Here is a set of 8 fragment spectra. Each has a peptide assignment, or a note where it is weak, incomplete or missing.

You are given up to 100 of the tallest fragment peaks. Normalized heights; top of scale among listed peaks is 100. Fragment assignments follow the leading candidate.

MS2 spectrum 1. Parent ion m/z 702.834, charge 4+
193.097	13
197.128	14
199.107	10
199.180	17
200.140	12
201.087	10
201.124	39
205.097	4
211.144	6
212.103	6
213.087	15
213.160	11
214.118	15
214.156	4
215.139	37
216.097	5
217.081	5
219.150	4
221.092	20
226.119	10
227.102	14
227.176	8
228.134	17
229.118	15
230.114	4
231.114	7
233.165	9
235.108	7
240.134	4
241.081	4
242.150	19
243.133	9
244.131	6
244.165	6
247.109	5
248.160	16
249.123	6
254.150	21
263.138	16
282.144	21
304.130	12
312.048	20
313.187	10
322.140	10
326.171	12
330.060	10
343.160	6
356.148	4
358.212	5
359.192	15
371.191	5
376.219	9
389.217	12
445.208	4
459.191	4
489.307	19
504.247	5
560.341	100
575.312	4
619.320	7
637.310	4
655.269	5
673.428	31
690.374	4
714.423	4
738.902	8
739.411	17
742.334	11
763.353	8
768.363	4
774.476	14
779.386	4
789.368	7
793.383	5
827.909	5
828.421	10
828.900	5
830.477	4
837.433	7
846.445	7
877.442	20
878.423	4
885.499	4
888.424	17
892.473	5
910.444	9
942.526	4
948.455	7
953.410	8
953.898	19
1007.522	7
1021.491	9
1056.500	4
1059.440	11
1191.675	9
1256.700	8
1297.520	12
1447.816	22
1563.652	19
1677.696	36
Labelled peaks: 560.341 -> y5 | 1677.696 -> b15 | 673.428 -> y6 | 221.092 -> b2 | 1563.652 -> b14 | 489.307 -> y4 | 888.424 -> y15++ | 248.160 -> y2 | 359.192 -> y3-NH3 | 774.476 -> y7 | 193.097 -> a2 | 304.130 -> b3-H2O | 313.187 -> ALQ internal | 226.119 -> GVS-H2O internal | 322.140 -> b3 | 376.219 -> y3 | 244.131 -> GVS internal | 343.160 -> NLD internal | 358.212 -> y3-H2O | 504.247 -> b5-H2O | 356.148 -> PEE internal | 885.499 -> y8-H2O
Peptide: YGTISPEEGVSYLENLDETIALQTK, carrying a calcium ion in place of two protons (+37.947 Da) at an undetermined site (90%)

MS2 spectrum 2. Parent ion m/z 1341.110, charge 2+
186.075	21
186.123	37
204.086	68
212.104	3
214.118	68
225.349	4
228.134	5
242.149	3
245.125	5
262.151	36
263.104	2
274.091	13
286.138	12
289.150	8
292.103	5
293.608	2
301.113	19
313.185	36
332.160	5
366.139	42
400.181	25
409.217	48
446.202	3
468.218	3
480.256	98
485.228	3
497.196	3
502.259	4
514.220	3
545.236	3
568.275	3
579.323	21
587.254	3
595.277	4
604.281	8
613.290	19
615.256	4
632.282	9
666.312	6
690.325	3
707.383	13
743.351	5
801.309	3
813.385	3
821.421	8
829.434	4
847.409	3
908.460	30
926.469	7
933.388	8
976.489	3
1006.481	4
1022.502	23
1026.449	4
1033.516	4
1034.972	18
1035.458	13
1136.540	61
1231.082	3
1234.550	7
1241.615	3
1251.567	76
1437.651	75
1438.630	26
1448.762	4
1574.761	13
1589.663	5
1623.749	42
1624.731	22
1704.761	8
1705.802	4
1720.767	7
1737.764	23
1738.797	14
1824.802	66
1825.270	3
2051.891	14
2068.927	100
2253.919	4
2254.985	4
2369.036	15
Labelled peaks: 2068.927 -> y17 | 480.256 -> y4 | 1251.567 -> y11 | 1437.651 -> y12 | 214.118 -> b2 | 1824.802 -> y15 | 1136.540 -> y10 | 409.217 -> y3 | 1623.749 -> y13 | 186.123 -> a2 | 262.151 -> y2 | 313.185 -> b3 | 908.460 -> y8 | 400.181 -> VN(+0.98)GQ internal | 1022.502 -> y9 | 1737.764 -> y14 | 579.323 -> y5 | 301.113 -> N(+0.98)GQ internal | 613.290 -> b6 | 1034.972 -> y17++ | 2369.036 -> y20 | 2051.891 -> y17-NH3 | 707.383 -> y6 | 632.282 -> PFSNW internal | 821.421 -> y7 | 1234.550 -> y21++ | 1720.767 -> y14-NH3 | 228.134 -> QV internal | 332.160 -> PFS internal | 245.125 -> y2-NH3 | 2254.985 -> b20-H2O | 1026.449 -> y17-NH3++ | 595.277 -> b6-H2O | 446.202 -> PFSN internal | 485.228 -> b5
Peptide: NVVN(+0.98)GQPFSNWWDNNSNQVAFSR (90%) or NVVNGQ(+0.98)PFSNWWDNNSNQVAFSR (5%)
Too few site-determining ions to place the modification firmly.

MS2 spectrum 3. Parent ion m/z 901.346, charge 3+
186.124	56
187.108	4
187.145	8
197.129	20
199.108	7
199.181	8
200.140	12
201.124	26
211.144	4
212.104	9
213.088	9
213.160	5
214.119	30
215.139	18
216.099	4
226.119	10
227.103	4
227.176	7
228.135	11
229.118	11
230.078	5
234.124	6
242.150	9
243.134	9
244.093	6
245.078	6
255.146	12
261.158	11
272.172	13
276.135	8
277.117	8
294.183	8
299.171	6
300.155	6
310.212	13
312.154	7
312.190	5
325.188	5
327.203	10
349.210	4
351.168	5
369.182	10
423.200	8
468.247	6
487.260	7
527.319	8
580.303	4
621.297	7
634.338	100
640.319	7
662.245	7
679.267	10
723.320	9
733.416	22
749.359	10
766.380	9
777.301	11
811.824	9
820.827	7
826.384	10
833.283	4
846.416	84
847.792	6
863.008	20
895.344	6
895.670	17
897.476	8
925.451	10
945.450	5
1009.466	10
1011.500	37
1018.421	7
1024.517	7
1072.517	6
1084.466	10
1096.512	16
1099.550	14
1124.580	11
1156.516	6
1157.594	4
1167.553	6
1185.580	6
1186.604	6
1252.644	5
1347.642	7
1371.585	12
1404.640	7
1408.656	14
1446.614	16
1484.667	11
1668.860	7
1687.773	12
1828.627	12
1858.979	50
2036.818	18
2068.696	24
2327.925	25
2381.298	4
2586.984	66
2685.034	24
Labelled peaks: 634.338 -> y5 | 846.416 -> y7 | 2586.984 -> y22 | 2327.925 -> y19 | 2068.696 -> b18 | 863.008 -> y22+++ | 895.670 -> precursor-NH3+++ | 1096.512 -> y9 | 1408.656 -> y13 | 272.172 -> y2 | 255.146 -> y2-NH3 | 369.182 -> y3-NH3 | 749.359 -> y6 | 1009.466 -> y8 | 487.260 -> y4 | 895.344 -> precursor-H2O+++ | 1167.553 -> y10 | 216.099 -> GSA internal
Peptide: DGSDYEGWC(+57.02)WPGSASYPDFTNPR plus a potassium ion in place of a proton (+37.956 Da), site not determined (90%)

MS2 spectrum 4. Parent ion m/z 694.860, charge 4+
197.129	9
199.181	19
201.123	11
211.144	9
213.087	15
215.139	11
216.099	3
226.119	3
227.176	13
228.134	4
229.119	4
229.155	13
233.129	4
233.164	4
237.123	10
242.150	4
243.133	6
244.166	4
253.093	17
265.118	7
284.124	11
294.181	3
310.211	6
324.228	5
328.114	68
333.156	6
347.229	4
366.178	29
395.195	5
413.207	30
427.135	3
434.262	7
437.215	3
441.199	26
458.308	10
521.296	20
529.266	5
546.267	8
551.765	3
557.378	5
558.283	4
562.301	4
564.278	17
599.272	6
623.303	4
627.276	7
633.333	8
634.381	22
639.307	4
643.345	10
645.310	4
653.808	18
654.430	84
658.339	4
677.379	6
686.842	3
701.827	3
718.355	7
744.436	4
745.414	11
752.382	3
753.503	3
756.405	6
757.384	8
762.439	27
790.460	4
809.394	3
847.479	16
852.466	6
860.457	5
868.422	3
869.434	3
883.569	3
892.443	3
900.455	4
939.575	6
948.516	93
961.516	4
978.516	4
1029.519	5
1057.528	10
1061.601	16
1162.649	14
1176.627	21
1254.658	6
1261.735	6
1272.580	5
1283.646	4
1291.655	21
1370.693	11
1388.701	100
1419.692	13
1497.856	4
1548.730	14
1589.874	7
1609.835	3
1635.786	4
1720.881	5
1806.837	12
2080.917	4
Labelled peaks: 654.430 -> y6 | 653.808 -> b11++ | 1548.730 -> b13 | 1419.692 -> b12 | 458.308 -> y4 | 939.575 -> y9 | 557.378 -> y5 | 1635.786 -> b14 | 900.455 -> b7 | 658.339 -> b5 | 753.503 -> y7 | 551.765 -> b9++ | 809.394 -> b14-H2O++ | 701.827 -> b12-NH3++
Peptide: KTFSH(+57.02)ELSDFGLESTTGEVPVVAIR (35%) or (+57.02)-KTFSHELSDFGLESTTGEVPVVAIR (25%) or K(+57.02)TFSHELSDFGLESTTGEVPVVAIR (5%)
Too few site-determining ions to place the modification firmly.

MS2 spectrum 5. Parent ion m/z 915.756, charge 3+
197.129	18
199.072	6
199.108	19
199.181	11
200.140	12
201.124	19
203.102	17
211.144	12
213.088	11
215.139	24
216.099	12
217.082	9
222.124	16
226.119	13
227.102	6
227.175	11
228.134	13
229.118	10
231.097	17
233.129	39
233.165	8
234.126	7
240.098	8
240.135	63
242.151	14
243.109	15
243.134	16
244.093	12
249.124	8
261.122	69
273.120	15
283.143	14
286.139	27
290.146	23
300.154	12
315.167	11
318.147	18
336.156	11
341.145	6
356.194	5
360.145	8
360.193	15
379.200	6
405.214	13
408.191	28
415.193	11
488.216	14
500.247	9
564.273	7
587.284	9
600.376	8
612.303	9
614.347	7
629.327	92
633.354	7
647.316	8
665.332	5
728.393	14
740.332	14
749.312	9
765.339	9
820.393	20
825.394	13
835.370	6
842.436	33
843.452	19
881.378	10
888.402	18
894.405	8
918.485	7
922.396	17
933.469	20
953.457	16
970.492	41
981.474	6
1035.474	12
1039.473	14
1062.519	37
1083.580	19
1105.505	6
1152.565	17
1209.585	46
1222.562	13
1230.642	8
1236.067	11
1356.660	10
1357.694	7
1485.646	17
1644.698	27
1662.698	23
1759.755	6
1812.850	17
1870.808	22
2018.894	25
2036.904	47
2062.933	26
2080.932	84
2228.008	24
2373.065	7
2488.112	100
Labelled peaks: 2488.112 -> y20 | 629.327 -> y5 | 2080.932 -> y17 | 261.122 -> PY internal | 240.135 -> b2-H2O | 970.492 -> y8 | 233.129 -> PY-CO internal | 842.436 -> y7 | 408.191 -> PYF internal | 1644.698 -> y13 | 2062.933 -> y17-H2O | 2228.008 -> y18 | 215.139 -> LE-CO internal | 290.146 -> y2 | 1662.698 -> b13 | 1870.808 -> y15 | 1083.580 -> y9 | 199.108 -> PE-CO internal | 197.129 -> VP internal | 243.134 -> LE internal | 953.457 -> y8-NH3 | 243.109 -> QN internal | 273.120 -> y2-NH3 | 242.151 -> IQ internal | 728.393 -> y6 | 211.144 -> PI internal | 315.167 -> y5++ | 612.303 -> y5-NH3 | 749.312 -> b12-H2O++ | 500.247 -> b4-H2O | 249.124 -> TF internal | 1230.642 -> y10 | 647.316 -> b5-H2O | 2373.065 -> y19-H2O | 227.102 -> PE internal | 1105.505 -> y18-H2O++ | 356.194 -> IQN internal | 665.332 -> b5
Peptide: EKPYFPIPEDC(+57.02)TFIQNVPLEDR with a calcium ion in place of two protons (+37.947 Da); the site is not settled (90%)

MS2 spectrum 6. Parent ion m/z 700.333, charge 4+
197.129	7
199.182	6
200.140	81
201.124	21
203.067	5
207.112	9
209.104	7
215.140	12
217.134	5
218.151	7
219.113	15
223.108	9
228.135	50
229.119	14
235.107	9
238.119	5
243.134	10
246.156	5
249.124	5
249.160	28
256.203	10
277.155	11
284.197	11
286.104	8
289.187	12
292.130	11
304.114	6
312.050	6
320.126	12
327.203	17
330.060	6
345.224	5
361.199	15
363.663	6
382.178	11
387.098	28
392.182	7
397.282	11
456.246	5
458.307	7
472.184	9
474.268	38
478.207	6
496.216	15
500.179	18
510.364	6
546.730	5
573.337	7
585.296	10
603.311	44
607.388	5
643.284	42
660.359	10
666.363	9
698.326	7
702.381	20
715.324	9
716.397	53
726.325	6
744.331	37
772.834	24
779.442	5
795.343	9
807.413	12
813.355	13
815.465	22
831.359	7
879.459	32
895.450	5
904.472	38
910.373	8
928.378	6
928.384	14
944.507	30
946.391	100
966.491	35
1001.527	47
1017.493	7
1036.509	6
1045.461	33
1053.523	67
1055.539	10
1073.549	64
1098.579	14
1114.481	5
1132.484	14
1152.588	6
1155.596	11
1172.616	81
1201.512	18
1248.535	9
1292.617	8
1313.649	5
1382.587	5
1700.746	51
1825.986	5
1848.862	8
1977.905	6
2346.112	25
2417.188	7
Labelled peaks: 1700.746 -> b17 | 1001.527 -> y8 | 904.472 -> y7 | 2346.112 -> y22 | 219.113 -> b2 | 361.199 -> y2 | 1098.579 -> y9 | 807.413 -> y6 | 382.178 -> b3 | 1155.596 -> y10 | 1848.862 -> y17 | 1977.905 -> y18
Peptide: FAYAPSALEGSPSLDVGPPPFGLEWR and a calcium ion in place of two protons (+37.947 Da), position not fixed by the fragments (40%)

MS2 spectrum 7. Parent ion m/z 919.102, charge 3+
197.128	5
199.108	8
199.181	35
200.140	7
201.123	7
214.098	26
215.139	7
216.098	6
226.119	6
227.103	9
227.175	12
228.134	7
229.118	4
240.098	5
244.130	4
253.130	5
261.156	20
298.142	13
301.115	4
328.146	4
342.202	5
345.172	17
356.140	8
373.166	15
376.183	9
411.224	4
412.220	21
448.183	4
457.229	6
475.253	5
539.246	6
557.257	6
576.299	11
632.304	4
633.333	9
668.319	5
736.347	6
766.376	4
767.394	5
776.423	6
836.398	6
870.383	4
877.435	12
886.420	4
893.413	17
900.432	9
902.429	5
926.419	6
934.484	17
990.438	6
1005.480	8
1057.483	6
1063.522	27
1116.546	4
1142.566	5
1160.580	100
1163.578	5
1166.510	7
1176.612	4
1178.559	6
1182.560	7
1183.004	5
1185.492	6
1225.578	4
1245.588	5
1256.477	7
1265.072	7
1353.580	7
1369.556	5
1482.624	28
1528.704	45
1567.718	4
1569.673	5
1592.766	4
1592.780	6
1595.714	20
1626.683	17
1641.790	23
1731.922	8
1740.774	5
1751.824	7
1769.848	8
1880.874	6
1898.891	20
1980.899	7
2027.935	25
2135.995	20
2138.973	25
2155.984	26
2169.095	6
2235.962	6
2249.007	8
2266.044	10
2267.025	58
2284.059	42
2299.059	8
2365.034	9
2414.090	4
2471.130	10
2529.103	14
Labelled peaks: 1160.580 -> y11 | 199.181 -> a2 | 1482.624 -> b13 | 1063.522 -> y10 | 261.156 -> y2 | 1595.714 -> b14 | 2135.995 -> y20 | 934.484 -> y9 | 2529.103 -> y23 | 298.142 -> PAE internal | 227.175 -> b2 | 576.299 -> y5 | 376.183 -> y3 | 2299.059 -> y21 | 1265.072 -> y23++ | 1353.580 -> b12 | 776.423 -> y7 | 457.229 -> b4 | 1185.492 -> b10 | 1142.566 -> y11-H2O | 475.253 -> y4 | 342.202 -> b3 | 1567.718 -> a14 | 411.224 -> PAEL internal | 2414.090 -> y22 | 244.130 -> y2-NH3
Peptide: LIDDYGVEEEPAELPEGTSLTVDNK with a sodium ion in place of a proton (+21.982 Da) (unlocalised) (90%)

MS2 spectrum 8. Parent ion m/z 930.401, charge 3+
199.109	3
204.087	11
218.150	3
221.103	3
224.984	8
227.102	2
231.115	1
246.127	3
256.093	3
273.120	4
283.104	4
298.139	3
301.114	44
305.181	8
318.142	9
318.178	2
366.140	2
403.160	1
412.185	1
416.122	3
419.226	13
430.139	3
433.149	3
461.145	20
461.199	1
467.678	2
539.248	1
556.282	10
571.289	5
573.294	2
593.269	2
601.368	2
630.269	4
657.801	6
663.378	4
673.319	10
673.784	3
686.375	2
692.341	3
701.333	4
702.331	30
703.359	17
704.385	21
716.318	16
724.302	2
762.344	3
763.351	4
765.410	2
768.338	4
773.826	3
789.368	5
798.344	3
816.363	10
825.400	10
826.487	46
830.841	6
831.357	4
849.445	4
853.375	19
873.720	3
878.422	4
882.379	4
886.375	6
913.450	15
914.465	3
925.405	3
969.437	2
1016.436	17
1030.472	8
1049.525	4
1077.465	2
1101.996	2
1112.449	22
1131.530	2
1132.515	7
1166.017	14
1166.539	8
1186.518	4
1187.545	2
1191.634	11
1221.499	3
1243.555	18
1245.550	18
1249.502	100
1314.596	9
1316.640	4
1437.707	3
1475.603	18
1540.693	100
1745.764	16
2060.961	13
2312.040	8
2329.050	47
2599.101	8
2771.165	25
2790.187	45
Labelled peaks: 1540.693 -> y14 | 1249.502 -> b10 | 2329.050 -> y21 | 301.114 -> b2 | 1112.449 -> b9 | 461.145 -> b3 | 853.375 -> y7 | 1243.555 -> y11 | 1475.603 -> b12 | 1016.436 -> y8 | 716.318 -> y6 | 419.226 -> y4 | 556.282 -> y5 | 1314.596 -> y12 | 1030.472 -> y18++ | 305.181 -> y3 | 2312.040 -> y21-NH3 | 2599.101 -> y23-H2O | 830.841 -> b15++ | 657.801 -> y12++ | 283.104 -> b2-H2O | 273.120 -> a2 | 773.826 -> b13++ | 1221.499 -> a10 | 430.139 -> C(+57.02)PGD internal | 199.109 -> PE-CO internal | 673.784 -> b11++ | 762.344 -> y14-NH3++ | 218.150 -> y2 | 433.149 -> a3 | 298.139 -> PEA internal | 227.102 -> PE internal | 412.185 -> PEAGG internal | 539.248 -> y5-NH3
Peptide: (+57.02)-DQC(+57.02)PGDRPEHPEAGGIYHC(+57.02)HNSAK (70%)

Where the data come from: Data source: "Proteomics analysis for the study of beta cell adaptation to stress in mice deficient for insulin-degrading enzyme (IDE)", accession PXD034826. Origin (species): Mus musculus. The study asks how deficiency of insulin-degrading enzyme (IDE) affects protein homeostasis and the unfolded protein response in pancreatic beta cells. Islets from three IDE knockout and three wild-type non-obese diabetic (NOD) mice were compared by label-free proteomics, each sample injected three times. Protease: trypsin. Instrument = timsTOF. Peaks come from MaxQuant's processed lists, in which most multiply charged fragments are given as 1+.